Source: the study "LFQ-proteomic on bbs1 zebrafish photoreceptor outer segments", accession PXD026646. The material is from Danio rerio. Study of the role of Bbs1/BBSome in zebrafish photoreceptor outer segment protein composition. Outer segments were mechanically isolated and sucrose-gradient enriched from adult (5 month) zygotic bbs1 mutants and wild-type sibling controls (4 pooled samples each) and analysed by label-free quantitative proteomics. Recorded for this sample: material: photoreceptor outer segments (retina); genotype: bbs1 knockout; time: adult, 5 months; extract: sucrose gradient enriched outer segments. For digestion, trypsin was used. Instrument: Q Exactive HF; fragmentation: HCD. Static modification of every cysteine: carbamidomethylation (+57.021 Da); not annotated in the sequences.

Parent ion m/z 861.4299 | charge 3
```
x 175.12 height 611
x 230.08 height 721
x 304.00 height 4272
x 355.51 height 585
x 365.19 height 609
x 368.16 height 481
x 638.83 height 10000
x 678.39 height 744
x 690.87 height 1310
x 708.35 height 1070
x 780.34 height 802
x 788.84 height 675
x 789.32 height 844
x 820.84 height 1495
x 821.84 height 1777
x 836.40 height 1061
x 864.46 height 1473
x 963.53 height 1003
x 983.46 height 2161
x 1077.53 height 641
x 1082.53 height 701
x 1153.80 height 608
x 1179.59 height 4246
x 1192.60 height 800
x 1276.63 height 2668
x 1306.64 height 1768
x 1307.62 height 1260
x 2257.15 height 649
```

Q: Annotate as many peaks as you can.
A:
638.83 y10++
1179.59 y9
1276.63 y10
983.46 y7
1306.64 b12
864.46 b8
708.35 y5
836.40 y6
963.53 b9
1192.60 b11
678.39 b6
230.08 internal ND
1082.53 y8
175.12 y1
365.19 b3

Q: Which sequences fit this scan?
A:
* NIHLTVADVNDNPPVFQQQNYR 0.99

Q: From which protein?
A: Protocadherin 2 gamma 13 precursor (pcdh2g13, I6LD61), residues 436 to 457; it is shared, with other genes numbering 10.